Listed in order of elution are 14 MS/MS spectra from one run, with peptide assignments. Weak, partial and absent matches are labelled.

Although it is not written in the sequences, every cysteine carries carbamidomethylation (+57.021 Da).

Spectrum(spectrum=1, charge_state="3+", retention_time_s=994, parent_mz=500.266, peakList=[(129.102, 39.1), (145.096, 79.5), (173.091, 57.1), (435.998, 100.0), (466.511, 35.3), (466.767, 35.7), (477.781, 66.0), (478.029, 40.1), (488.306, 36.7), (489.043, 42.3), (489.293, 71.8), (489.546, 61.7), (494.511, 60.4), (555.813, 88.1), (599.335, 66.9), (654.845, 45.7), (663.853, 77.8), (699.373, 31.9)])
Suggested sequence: TAESPEAK[GG]KPAQK (confidence 0.40) or TAESPEAKK[GG]PAQK (confidence 0.40) or TAESPEAKKPAQK[GG] (confidence 0.10)
The peaks do not settle the modification site.
Peak assignments (best match):
555.813  y9++
599.335  y10++
663.853  y11++
699.373  y12++
173.091  b2
129.102  y1-H2O
654.845  y11-H2O++
145.096  a2

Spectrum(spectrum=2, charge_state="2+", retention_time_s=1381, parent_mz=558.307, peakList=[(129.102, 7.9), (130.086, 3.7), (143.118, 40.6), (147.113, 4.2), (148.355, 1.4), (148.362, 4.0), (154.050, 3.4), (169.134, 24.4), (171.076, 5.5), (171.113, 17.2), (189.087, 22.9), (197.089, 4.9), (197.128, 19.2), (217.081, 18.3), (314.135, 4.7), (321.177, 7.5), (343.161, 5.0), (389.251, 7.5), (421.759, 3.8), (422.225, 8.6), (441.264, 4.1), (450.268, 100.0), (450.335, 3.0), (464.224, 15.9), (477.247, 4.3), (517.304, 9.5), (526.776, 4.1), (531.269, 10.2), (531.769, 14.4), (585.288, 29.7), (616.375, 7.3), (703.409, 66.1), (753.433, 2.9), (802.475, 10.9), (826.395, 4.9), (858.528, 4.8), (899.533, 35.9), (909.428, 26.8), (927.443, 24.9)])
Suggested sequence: SEPVSVQK[GG]K (confidence 0.99)
Peak assignments:
147.113  y1
389.251  y2
517.304  y3
616.375  y4
703.409  y5
802.475  y6
899.533  y7
450.268  y7++
217.081  b2
314.135  b3
129.102  y1-H2O
130.086  y1-NH3
441.264  y7-H2O++
189.087  a2
169.134  int(PV-CO)
197.128  int(PV)

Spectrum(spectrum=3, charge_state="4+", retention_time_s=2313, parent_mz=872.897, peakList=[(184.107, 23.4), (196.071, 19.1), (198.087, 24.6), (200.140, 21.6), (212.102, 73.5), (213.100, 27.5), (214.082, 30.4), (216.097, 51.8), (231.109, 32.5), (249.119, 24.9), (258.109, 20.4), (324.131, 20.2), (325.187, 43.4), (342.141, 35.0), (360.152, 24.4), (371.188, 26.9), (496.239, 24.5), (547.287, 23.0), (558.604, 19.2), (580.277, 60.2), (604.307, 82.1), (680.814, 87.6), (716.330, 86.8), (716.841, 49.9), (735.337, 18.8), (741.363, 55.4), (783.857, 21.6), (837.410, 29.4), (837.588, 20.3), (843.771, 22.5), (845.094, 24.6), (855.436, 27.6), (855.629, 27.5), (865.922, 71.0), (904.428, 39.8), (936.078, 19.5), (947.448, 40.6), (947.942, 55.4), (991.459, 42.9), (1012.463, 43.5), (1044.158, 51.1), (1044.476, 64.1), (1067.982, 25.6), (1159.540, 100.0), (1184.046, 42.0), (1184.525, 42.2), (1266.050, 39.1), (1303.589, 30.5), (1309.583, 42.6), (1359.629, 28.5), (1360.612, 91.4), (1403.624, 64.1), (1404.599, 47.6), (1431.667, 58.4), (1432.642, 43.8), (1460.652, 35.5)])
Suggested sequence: GSSQPNLSTSYSEQEYGK[GG]AGGSPASYHGSTSPR (confidence 0.90)
Peak assignments:
547.287  y5
604.307  y6
741.363  y7
371.188  y7++
904.428  y8
991.459  y9
496.239  y9++
1159.540  y11
580.277  y11++
1303.589  y13
1360.612  y14
680.814  y14++
1431.667  y15
716.330  y15++
837.410  y16++
558.604  y16+++
865.922  y17++
947.448  y18++
1184.046  y22++
1359.629  y25++
360.152  b4
1044.476  y10-H2O
214.082  b3-H2O
342.141  b4-H2O
184.107  int(PN-CO)
198.087  int(SQ-H2O)
212.102  int(PN)
216.097  int(SQ)
258.109  int(EQ)
325.187  int(PNL)
947.942  y18++ iso1

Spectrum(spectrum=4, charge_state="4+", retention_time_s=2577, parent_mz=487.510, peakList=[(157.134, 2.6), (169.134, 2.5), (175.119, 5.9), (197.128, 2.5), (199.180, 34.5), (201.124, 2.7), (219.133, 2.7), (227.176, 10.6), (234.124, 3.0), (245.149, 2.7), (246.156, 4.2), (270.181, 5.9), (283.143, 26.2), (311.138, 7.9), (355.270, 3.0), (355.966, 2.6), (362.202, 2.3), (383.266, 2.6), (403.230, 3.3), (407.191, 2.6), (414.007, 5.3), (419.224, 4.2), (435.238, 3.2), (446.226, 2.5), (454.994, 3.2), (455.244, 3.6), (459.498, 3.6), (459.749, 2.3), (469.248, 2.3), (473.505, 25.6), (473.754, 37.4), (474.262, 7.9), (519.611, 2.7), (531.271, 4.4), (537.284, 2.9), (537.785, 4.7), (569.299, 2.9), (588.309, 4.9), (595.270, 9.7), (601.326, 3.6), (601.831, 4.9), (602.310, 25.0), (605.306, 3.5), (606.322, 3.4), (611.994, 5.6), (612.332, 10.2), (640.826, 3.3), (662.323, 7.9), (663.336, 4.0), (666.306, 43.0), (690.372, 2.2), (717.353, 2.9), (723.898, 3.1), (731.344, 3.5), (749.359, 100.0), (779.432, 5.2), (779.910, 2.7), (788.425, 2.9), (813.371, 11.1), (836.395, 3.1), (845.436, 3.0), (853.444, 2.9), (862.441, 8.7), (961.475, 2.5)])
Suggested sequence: K[GG]MQMLKLDKENAIDR (confidence 0.45) or K[GG]MQMLKLDKENALDR (confidence 0.45)
Leucine and isoleucine cannot be told apart here.
Peak assignments (best match):
175.119  y1
403.230  y3
474.262  y4
588.309  y5
717.353  y6
845.436  y7
537.284  y9++
601.326  y10++
362.202  y12++++
601.831  y10++ iso1

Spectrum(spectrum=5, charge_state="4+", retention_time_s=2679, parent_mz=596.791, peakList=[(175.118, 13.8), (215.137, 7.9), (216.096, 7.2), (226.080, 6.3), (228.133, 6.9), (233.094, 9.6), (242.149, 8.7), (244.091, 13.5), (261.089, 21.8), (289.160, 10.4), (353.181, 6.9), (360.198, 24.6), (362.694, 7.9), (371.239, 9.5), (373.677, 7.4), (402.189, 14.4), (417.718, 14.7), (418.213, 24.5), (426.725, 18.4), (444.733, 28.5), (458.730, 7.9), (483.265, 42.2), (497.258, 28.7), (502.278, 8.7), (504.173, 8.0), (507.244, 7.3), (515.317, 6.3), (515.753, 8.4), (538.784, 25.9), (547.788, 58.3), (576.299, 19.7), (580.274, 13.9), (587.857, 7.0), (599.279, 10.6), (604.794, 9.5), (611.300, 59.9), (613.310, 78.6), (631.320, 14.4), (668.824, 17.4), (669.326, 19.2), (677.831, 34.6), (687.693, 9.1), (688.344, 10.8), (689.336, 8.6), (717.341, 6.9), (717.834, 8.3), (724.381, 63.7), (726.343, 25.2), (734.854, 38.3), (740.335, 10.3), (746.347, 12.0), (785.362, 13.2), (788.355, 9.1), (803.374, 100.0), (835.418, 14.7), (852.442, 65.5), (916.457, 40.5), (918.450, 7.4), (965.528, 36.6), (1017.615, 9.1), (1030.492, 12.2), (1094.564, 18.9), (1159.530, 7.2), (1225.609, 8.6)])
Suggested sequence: KK[GG]MEGDLNEMEIQLNHANR (confidence 0.70) or K[GG]KMEGDLNEMEIQLNHANR (confidence 0.25)
The peaks do not settle the modification site.
Peak assignments (best match):
175.118  y1
289.160  y2
360.198  y3
497.258  y4
611.300  y5
724.381  y6
362.694  y6++
852.442  y7
426.725  y7++
965.528  y8
483.265  y8++
1094.564  y9
547.788  y9++
1225.609  y10
613.310  y10++
677.831  y11++
734.854  y12++
371.239  b2
502.278  b3
631.320  b4
688.344  b5
803.374  b6
402.189  b6++
916.457  b7
458.730  b7++
1030.492  b8
515.753  b8++
1159.530  b9
580.274  b9++
835.418  y7-NH3
418.213  y7-NH3++
538.784  y9-H2O++
604.794  y10-NH3++
668.824  y11-H2O++
669.326  y11-NH3++
726.343  y12-NH3++
785.362  b6-H2O
507.244  b8-NH3++
216.096  int(NE-CO)
226.080  int(NE-H2O)
228.133  int(LN)
233.094  int(ME-CO)
242.149  int(IQ)
244.091  int(NE)
261.089  int(ME)
504.173  int(NEME)

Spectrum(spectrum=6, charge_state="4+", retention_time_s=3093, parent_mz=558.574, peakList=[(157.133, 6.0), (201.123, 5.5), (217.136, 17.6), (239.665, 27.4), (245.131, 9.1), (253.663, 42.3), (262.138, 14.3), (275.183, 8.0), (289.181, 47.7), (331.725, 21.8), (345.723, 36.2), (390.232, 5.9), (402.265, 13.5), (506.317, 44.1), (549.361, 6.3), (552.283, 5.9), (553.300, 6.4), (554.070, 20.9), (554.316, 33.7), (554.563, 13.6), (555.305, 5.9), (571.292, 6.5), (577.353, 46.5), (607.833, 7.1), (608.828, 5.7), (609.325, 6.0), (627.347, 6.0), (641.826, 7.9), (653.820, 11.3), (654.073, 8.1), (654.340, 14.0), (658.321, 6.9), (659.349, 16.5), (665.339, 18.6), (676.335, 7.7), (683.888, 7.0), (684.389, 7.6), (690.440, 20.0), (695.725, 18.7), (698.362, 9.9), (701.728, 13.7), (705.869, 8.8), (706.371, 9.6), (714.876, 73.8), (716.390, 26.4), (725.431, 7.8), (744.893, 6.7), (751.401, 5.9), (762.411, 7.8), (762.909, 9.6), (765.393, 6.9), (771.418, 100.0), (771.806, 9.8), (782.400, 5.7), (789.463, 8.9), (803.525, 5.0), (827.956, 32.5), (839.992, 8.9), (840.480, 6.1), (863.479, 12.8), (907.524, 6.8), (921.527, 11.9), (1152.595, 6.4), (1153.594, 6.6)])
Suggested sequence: VRIHALLVDRYLQTYKDK (confidence 0.99)
Peak assignments:
262.138  y2
390.232  y3
553.300  y4
654.340  y5
782.400  y6
607.833  y9++
665.339  y10++
714.876  y11++
771.418  y12++
827.956  y13++
863.479  y14++
506.317  b4
253.663  b4++
577.353  b5
289.181  b5++
690.440  b6
345.723  b6++
803.525  b7
402.265  b7++
725.431  b12++
789.463  b13++
839.992  b14++
921.527  b15++
695.725  b17+++
705.869  y11-H2O++
706.371  y11-NH3++
762.411  y12-H2O++
762.909  y12-NH3++
549.361  a5
554.070  parent-H2O++++
554.316  parent-NH3++++
554.563  parent-NH3++++ iso1

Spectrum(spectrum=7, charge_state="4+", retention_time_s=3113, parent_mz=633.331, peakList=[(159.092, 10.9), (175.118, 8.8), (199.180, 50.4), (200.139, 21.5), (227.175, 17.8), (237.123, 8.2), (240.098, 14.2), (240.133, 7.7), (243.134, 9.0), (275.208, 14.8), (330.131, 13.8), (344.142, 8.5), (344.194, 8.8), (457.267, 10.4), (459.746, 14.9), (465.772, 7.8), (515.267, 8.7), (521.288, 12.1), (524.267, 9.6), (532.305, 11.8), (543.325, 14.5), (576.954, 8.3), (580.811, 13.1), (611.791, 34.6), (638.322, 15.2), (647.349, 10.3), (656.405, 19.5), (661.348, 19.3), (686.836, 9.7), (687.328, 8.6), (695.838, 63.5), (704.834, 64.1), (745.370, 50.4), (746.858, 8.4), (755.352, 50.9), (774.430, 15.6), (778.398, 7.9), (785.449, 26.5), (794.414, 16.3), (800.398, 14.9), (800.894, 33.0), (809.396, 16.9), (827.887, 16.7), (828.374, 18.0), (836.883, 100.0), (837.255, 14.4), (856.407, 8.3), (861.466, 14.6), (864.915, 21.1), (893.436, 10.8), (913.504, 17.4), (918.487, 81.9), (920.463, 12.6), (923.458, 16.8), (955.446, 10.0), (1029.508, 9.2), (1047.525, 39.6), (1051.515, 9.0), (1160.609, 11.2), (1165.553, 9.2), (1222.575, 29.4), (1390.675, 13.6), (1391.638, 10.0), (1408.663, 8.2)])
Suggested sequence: AKTK[GG]LEQQVDDLEGSLEQEKK (confidence 0.95)
Peak assignments:
275.208  y2
532.305  y4
661.348  y5
774.430  y6
861.466  y7
918.487  y8
459.746  y8++
1047.525  y9
524.267  y9++
1160.609  y10
580.811  y10++
638.322  y11++
1390.675  y12
695.838  y12++
745.370  y13++
809.396  y14++
200.139  b2
543.325  b4
656.405  b5
785.449  b6
913.504  b7
521.288  b8++
1029.508  y9-H2O
515.267  y9-H2O++
686.836  y12-H2O++
687.328  y12-NH3++
800.398  y14-H2O++
800.894  y14-NH3++
864.915  y15-NH3++
243.134  int(LE)
330.131  int(VDD)
344.142  int(DDL)
344.194  int(TK[GG])

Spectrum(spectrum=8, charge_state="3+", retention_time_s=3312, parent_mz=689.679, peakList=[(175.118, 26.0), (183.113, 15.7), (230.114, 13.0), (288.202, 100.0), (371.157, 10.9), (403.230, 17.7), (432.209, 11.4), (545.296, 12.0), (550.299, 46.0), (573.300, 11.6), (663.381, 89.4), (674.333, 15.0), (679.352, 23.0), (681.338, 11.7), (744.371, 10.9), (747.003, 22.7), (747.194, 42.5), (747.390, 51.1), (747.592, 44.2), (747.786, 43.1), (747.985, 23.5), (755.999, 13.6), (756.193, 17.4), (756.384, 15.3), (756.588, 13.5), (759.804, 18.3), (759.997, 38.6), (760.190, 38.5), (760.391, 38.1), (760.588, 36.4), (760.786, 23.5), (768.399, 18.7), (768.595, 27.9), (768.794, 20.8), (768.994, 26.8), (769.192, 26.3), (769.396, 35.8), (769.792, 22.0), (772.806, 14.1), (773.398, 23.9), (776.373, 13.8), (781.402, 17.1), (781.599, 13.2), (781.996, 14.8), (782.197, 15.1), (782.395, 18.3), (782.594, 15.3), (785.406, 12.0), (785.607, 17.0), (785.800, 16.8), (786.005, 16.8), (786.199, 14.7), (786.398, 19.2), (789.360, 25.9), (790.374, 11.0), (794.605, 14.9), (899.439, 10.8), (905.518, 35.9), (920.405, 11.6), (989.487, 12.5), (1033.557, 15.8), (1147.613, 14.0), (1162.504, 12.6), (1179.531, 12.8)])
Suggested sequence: SSKELEDMNQK[GG]LFDLR (confidence 0.99)
Peak assignments:
175.118  y1
288.202  y2
403.230  y3
550.299  y4
663.381  y5
905.518  y6
1147.613  y8
432.209  b4
545.296  b5
674.333  b6
789.360  b7
920.405  b8
1162.504  b10

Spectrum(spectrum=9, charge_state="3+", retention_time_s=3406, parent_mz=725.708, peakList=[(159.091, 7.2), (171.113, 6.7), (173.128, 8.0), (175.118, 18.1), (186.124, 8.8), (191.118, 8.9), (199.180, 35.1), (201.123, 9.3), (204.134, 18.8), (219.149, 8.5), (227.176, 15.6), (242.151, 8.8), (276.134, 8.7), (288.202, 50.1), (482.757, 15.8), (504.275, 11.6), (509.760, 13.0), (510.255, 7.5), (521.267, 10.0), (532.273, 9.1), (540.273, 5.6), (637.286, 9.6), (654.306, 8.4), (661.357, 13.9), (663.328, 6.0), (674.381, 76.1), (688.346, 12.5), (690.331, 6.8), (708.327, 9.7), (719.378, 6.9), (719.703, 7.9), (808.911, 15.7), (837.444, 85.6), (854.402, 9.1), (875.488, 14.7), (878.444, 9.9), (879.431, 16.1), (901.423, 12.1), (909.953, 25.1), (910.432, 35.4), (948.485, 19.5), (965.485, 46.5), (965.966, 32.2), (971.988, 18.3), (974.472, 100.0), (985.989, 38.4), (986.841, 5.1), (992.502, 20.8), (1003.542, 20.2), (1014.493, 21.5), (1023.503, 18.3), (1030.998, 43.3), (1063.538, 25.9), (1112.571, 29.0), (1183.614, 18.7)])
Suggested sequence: KSEYEK[GG]IAFQYGITDLR (confidence 0.90) or K[GG]SEYEKIAFQYGITDLR (confidence 0.10)
The peaks do not settle the modification site.
Peak assignments (best match):
175.118  y1
288.202  y2
504.275  y4
674.381  y6
837.444  y7
1112.571  y9
1183.614  y10
637.286  b5
992.502  b7
1063.538  b8
532.273  b8++
948.485  y8-NH3
719.703  parent-H2O+++

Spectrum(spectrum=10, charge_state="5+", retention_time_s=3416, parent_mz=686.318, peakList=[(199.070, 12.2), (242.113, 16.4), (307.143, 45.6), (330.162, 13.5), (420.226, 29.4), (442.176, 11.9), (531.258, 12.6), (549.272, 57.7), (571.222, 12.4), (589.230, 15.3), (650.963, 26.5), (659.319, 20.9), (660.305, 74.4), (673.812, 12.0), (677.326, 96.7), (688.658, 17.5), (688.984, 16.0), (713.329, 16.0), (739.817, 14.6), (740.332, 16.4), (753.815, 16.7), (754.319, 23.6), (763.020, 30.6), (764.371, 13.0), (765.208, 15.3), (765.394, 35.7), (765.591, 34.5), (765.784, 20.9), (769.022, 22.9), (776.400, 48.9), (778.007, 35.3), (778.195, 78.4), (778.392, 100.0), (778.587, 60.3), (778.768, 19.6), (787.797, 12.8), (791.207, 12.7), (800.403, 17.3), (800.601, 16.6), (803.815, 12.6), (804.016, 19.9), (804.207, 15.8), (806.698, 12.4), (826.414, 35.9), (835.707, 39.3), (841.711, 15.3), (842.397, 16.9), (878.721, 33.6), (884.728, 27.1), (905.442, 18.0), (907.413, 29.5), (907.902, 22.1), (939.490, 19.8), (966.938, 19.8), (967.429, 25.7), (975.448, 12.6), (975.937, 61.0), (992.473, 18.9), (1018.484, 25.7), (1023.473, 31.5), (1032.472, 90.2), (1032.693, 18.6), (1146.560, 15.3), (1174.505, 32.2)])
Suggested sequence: ESEKENYLSEHCPPLHIPGSMSEVQELCK (confidence 0.90)
Peak assignments:
307.143  y2
420.226  y3
549.272  y4
677.326  y5
776.400  y6
905.442  y7
992.473  y8
753.815  b12++
907.413  b15++
975.937  b16++
650.963  b16+++
1032.472  b17++
688.658  b17+++
769.022  b20+++
841.711  b22+++
884.728  b23+++
531.258  y4-H2O
659.319  y5-H2O
660.305  y5-NH3
330.162  y5-H2O++
673.812  y12-H2O++
199.070  b2-H2O
975.448  b8-H2O
966.938  b16-H2O++
967.429  b16-NH3++
1023.473  b17-H2O++
242.113  int(PGS)
589.230  int(PGSMSE)
754.319  b12++ iso1

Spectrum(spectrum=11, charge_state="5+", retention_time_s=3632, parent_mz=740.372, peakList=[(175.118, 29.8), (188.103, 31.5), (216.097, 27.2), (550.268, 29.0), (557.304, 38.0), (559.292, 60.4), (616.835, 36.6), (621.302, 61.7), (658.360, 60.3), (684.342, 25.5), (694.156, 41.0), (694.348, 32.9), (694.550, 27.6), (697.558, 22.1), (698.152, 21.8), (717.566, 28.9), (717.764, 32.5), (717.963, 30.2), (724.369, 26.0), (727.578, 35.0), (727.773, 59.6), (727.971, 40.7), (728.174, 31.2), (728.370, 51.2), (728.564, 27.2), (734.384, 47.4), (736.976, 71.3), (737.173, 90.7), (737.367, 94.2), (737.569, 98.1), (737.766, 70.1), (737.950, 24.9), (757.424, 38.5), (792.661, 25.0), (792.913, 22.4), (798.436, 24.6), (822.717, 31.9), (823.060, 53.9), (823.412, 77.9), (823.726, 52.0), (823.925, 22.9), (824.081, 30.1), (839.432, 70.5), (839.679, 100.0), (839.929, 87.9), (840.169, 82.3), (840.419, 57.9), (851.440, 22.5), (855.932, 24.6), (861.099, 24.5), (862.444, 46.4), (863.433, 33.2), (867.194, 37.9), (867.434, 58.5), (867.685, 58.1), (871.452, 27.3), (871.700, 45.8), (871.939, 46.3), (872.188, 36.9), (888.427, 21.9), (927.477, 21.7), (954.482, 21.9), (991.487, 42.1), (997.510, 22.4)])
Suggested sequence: NTQGMLKDTQLHLDDALRGQDDLKEQLAM[Oxidation]VER (confidence 0.90)
Peak assignments:
175.118  y1
550.268  y4
621.302  y5
734.384  y6
862.444  y7
991.487  y8
616.835  y10++
823.412  y21+++
861.099  y22+++
717.566  y31^5
216.097  b2
888.427  b8
684.342  b12++
822.717  b22+++
557.304  y5-CH4SO
188.103  a2
717.764  y31^5 iso1
717.963  y31^5 iso2

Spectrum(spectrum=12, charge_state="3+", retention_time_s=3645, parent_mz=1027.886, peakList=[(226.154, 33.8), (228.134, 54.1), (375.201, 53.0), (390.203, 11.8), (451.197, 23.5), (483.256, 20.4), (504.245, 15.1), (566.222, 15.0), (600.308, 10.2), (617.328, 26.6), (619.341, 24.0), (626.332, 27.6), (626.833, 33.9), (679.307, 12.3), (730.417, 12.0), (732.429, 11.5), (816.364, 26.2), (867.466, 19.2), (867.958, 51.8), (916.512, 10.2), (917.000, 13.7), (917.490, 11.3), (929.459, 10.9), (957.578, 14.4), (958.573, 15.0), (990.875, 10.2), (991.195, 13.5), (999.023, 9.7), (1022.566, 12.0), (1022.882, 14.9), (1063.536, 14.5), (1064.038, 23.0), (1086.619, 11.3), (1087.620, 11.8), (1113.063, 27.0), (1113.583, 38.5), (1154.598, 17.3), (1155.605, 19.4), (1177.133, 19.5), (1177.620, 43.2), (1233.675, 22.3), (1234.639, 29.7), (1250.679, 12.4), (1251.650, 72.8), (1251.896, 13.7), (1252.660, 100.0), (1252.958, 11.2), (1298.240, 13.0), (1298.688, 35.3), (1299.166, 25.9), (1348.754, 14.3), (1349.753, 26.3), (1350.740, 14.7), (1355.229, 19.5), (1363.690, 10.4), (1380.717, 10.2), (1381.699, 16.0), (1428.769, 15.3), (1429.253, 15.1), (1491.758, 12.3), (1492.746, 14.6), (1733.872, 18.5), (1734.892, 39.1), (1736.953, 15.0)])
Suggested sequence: LNFLEIKVEYVPKQEPPKIHLDCSGK (confidence 0.98)
Peak assignments:
451.197  y4
566.222  y5
679.307  y6
816.364  y7
929.459  y8
1154.598  y10
1251.650  y11
626.332  y11++
867.466  y15++
917.000  y16++
228.134  b2
375.201  b3
617.328  b5
730.417  b6
957.578  b8
1086.619  b9
1348.754  b11
1234.639  y11-NH3
600.308  b5-NH3
1428.769  b12-NH3
390.203  int(FLE)
483.256  int(PKQE)
504.245  int(NFLE)
626.833  y11++ iso1
1087.620  b9 iso1
1155.605  y10 iso1
1252.660  y11 iso1

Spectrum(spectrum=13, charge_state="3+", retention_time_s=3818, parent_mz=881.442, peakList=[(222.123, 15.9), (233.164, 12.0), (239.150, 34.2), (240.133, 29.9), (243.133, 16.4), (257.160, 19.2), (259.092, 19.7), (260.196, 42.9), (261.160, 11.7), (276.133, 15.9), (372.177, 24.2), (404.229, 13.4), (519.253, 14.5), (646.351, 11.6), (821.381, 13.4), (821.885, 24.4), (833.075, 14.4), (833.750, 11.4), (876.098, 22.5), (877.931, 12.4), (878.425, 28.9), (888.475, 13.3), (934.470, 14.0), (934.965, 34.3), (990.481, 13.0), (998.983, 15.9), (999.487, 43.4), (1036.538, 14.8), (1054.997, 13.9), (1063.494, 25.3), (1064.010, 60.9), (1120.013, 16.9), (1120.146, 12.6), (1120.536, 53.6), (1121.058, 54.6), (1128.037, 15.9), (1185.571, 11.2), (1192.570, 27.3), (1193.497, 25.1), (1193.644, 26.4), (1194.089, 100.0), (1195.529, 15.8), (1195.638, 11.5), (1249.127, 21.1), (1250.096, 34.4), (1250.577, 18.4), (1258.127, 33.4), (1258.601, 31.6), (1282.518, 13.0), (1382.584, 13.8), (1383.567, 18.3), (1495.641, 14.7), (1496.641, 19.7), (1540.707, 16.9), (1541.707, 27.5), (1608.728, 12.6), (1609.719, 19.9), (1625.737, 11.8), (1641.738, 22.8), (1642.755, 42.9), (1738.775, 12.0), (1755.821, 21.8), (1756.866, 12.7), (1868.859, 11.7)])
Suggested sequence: KQFLEELLTTQCDRFSQEEIK (confidence 0.99)
Peak assignments:
260.196  y2
1036.538  y8
1540.707  y12
1641.738  y13
821.381  y13++
877.931  y14++
934.470  y15++
1063.494  y17++
257.160  b2
404.229  b3
646.351  b5
888.475  b7
998.983  b16++
1054.997  y17-NH3++
239.150  b2-H2O
240.133  b2-NH3
990.481  b16-NH3++
372.177  int(LEE)
821.885  y13++ iso1
1541.707  y12 iso1
1642.755  y13 iso1

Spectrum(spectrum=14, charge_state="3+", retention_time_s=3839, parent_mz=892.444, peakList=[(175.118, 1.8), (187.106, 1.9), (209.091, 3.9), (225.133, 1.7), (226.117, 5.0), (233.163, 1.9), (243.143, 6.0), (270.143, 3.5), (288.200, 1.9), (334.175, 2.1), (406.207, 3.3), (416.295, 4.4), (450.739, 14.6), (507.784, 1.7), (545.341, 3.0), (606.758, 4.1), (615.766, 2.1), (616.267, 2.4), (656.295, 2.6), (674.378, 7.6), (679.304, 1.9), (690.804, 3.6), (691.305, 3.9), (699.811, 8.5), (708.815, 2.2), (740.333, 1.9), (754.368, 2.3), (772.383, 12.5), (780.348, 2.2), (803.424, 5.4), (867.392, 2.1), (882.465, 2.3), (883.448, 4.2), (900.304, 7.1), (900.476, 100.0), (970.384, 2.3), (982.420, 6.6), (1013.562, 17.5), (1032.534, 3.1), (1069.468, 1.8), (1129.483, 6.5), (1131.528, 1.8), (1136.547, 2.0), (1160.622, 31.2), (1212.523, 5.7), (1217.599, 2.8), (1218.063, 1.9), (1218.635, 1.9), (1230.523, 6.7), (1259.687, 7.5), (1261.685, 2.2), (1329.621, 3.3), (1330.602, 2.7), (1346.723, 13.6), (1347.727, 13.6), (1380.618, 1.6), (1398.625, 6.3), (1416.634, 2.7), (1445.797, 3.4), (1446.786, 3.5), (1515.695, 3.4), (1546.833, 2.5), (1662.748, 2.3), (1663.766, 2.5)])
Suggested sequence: NKYGSETSDFTVSVFIPEEELRK (confidence 0.98)
Peak assignments:
416.295  y3
545.341  y4
674.378  y5
803.424  y6
900.476  y7
450.739  y7++
1013.562  y8
1160.622  y9
1259.687  y10
1346.723  y11
1445.797  y12
1546.833  y13
243.143  b2
406.207  b3
679.304  b6
780.348  b7
867.392  b8
982.420  b9
1129.483  b10
1230.523  b11
615.766  b11++
1416.634  b13
708.815  b13++
1515.695  b14
1662.748  b15
882.465  y7-H2O
883.448  y7-NH3
225.133  b2-H2O
226.117  b2-NH3
1212.523  b11-H2O
606.758  b11-H2O++
656.295  b12-H2O++
1398.625  b13-H2O
699.811  b13-H2O++
187.106  int(VS)
334.175  int(SVF)
754.368  int(PEEELR)
616.267  b11++ iso1
1347.727  y11 iso1

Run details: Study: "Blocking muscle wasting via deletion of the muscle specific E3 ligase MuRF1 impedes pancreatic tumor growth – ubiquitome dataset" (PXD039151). The sample was obtained from Mus musculus. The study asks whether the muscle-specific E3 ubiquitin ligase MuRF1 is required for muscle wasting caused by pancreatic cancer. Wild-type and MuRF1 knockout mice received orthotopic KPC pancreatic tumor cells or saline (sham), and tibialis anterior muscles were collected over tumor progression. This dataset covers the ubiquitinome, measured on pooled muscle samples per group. Sample conditions: material: tibialis anterior muscle (pooled); extract: diGly (K-ε-GG) ubiquitin remnant peptide enrichment. Protease for the digest: trypsin. Fragment spectra were generated by HCD and measured on Orbitrap Fusion Lumos.